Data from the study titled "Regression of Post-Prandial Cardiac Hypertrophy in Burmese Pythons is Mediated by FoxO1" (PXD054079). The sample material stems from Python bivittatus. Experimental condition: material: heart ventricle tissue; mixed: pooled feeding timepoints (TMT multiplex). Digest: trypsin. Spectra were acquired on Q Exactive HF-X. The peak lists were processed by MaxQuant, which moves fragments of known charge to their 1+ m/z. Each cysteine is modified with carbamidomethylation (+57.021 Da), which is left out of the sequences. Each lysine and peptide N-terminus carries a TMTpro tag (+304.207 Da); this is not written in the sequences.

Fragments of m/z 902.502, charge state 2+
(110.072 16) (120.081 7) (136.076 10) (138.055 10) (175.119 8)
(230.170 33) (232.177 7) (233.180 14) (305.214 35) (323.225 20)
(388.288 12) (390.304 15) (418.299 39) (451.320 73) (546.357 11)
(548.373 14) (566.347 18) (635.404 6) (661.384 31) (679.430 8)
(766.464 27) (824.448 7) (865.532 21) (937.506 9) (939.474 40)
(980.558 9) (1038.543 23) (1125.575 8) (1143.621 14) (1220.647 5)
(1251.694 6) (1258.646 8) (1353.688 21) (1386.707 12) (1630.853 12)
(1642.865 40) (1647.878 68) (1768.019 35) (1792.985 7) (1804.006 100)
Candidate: IQDYDVSLDK - very strong, 99%
Mods: only the fixed ones | Cleavages seen: 9 of 9 | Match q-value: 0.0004 | Source protein: Ubiquitin carboxyl-terminal hydrolase 7 (USP7, A0A9F3W0C3) | Location: 708-717 | Protein's organism: Python bivittatus | Measured neutral mass: 1802.989 Da | Order not fixed by the main ion series: none
Matched peaks:
  451.320 y1
  566.347 y2
  679.430 y3
  766.464 y4
  865.532 y5
  980.558 y6
  1143.621 y7
  1258.646 y8
  1386.707 y9
  418.299 b1
  546.357 b2
  661.384 b3
  824.448 b4
  939.474 b5
  1038.543 b6
  1125.575 b7
  1353.688 b9
  1220.647 b8-H2O
  390.304 a1
  1804.006 parent
  136.076 imm(Y)
  305.214 cleaved tag